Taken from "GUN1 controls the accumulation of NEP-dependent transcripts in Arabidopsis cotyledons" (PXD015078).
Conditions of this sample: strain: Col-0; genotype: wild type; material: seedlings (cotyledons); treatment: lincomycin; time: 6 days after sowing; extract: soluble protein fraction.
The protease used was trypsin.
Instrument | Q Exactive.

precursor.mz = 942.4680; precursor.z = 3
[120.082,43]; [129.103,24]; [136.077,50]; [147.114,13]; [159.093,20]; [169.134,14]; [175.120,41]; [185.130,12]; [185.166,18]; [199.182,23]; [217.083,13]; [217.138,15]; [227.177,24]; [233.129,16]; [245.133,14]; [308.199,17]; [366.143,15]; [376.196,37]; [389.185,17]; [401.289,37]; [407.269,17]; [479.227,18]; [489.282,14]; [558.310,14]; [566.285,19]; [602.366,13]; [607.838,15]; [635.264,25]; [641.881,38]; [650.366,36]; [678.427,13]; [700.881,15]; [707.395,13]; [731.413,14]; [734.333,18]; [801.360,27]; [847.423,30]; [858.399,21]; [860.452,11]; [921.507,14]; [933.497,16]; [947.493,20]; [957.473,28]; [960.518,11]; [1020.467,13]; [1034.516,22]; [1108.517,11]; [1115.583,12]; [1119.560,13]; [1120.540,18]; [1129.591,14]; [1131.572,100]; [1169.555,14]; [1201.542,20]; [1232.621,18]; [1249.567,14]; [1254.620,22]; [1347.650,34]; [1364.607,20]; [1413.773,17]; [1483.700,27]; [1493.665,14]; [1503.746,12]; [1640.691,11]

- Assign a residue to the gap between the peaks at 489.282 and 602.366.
  Gap: 113.084 | Match: leucine or isoleucine (L/I) | Residue mass: 113.084

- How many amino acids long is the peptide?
  26 amino acid residues.

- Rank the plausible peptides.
  #1 IASPPIVASC[+57.0215]YYGVDTPSSEELISNR, very strong

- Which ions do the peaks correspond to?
  m/z 175.120: y1 +R
m/z 376.196: y3 +SN
m/z 489.282: y4 +I
m/z 602.366: y5 +L
m/z 731.413: y6 +E
m/z 860.452: y7 +E
m/z 947.493: y8 +S
m/z 1034.516: y9 +S
m/z 1131.572: y10 +P
m/z 566.285: y10 2+
m/z 1232.621: y11 +T
m/z 1347.650: y12 +D
m/z 1503.746: y14 +GV
m/z 185.130: b2 +IA
m/z 678.427: b7
m/z 308.199: int. PPI
m/z 407.269: int. PPIV
m/z 136.077: imm(Y)

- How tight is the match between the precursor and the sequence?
  The theoretical m/z is 942.4603, which gives an error of +8.2 ppm.